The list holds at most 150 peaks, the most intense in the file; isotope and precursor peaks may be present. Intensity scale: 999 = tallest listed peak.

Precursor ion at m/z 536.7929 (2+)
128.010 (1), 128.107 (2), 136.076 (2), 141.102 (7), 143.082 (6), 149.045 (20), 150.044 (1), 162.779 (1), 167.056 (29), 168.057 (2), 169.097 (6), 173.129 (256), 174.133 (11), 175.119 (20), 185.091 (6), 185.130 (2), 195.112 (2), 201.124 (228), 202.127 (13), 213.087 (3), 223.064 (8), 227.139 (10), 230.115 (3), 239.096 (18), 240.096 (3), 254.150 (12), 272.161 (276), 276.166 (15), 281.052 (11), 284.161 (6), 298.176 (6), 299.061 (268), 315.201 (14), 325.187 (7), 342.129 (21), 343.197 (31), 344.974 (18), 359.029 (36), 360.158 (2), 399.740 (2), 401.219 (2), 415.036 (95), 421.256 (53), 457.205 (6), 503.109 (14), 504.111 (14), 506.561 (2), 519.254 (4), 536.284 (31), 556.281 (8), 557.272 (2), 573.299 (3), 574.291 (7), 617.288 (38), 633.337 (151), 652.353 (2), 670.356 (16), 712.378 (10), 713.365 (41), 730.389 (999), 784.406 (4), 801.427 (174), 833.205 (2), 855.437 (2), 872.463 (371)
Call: SLAAPPDFVR
Est. probability: 0.99
Modifications: none
Precursor error: -0.0 ppm
Bond coverage: 6 of 9
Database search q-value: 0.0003
From protein: PRKR-interacting protein 1 homolog (LOC113499008, A0A7E5W3E0)
Species: Trichoplusia ni
Observed mass: 1071.571 Da
Order not shown by the fragments: S1-L2, P6-D7, F8-V9
Fragment matches:
175.119  y1
421.256  y3
633.337  y5
730.389  y6
801.427  y7
401.219  y7^2
872.463  y8
201.124  b2
272.161  b3
343.197  b4
519.254  y4-NH3
712.378  y6-H2O
713.365  y6-NH3
784.406  y7-NH3
855.437  y8-NH3
254.150  b3-H2O
325.187  b4-H2O
173.129  a2
315.201  a4
141.102  internal AP-CO
143.082  internal AA
169.097  internal AP
185.091  internal PD-CO
185.130  internal LA
195.112  internal PP
213.087  internal PD
360.158  internal PDF
556.281  internal PPDFV
174.133  a2 13C
202.127  b2 13C

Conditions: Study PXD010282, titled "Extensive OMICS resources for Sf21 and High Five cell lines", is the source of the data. Species listed for the study: Spodoptera frugiperda and Trichoplusia ni. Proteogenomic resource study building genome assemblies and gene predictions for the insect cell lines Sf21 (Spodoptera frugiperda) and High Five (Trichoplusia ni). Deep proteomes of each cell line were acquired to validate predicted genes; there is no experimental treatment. Sample conditions: strain: High Five; material: cells; extract: tryptic peptides, high pH reversed-phase prefractionated; method: MaxQuant Andromeda peak list, HCD FTMS. Digestion of the proteins employed trypsin. Multiply charged fragments may be listed at their singly charged m/z, since the data were charge-deconvoluted.